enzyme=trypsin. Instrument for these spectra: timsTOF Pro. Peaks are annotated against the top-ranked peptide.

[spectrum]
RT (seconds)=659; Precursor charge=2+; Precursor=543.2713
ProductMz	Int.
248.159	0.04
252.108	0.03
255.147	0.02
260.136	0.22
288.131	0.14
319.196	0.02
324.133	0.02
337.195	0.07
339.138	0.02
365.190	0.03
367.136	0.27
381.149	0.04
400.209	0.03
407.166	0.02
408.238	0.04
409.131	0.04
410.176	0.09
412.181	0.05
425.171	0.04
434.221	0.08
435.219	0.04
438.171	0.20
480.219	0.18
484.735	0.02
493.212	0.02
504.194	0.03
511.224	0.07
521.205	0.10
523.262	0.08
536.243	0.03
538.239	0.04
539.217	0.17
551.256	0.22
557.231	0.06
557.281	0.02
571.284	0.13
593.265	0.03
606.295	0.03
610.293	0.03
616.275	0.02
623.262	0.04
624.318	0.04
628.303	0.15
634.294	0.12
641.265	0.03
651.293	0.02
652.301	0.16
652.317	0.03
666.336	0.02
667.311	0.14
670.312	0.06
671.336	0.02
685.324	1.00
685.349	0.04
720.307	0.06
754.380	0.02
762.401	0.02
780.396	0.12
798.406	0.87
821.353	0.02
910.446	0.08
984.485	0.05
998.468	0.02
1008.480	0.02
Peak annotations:
y2 +TK 248.16
y3 +A 319.20
y4 +D 434.22
y5 +H 571.28
y6 +G 628.30
y7 +G 685.32
y8 +I 798.41
y9 +W 984.49
b2 +TW 288.13
b6 652.32
y6-H2O 610.29
y7-H2O 667.31
y8-H2O 780.40
a2 260.14
a6 624.32
internal GGH 252.11
internal IGGH 365.19
internal GGHD 367.14
internal GHDA 381.15
Possible peptides: {"TWIGGHDATK": "confident, 99%"}
Modified residues: none | Formula: C48H72N14O15 | Precursor mass error: -1.9 ppm | Cleavages seen: 8 of 9 | Protein match: C-type lectin domain-containing protein (eslec, A0A8C1XDZ6) | Location: 94-103 | Order taken from the database: T9-K10